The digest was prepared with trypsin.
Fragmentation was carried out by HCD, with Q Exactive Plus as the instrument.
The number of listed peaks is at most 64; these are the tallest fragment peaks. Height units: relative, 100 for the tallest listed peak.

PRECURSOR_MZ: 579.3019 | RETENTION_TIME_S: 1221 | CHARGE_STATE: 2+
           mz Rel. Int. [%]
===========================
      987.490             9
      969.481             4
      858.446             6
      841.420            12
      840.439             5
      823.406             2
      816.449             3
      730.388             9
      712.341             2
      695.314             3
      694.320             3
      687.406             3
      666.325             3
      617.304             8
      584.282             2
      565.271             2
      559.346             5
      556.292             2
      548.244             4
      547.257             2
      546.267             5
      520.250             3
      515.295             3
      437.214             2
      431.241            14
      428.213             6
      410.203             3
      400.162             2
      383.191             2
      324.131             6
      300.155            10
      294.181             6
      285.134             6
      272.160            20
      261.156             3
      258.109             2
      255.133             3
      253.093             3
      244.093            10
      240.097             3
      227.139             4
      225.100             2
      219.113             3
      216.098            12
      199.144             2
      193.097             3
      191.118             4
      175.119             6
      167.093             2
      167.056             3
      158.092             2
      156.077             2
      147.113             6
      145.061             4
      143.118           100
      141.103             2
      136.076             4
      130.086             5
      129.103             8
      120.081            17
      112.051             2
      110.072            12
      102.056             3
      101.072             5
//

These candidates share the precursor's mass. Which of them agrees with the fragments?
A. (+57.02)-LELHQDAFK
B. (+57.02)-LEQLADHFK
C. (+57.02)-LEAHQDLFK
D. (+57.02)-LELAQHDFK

It's B: (+57.02)-LEQLADHFK. Matched b and y ions: 5 for A, 10 for B, 5 for C and 6 for D.

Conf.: 0.85
Matched peaks: {"Imm-Q": 101.07, "Imm-E": 102.06, "Imm-H": 110.07, "Imm-F": 120.08, "y_1-H2O": 129.10, "y_1-NH3": 130.09, "a_1": 143.12, "y_1": 147.11, "internal-DH-CO": 225.10, "internal-EQ-H2O": 240.10, "internal-DH": 253.09, "internal-EQ": 258.11, "a_2": 272.16, "internal-HF": 285.13, "y_2": 294.18, "b_2": 300.16, "internal-ADH": 324.13, "internal-DHF": 400.16, "b_3-H2O": 410.20, "b_3": 428.21, "y_3": 431.24, "internal-LADH": 437.21, "y_4": 546.27, "y_5": 617.30, "y_6": 730.39, "y_7-H2O": 840.44, "y_7-NH3": 841.42, "y_7": 858.45, "y_8-H2O": 969.48, "y_8": 987.49}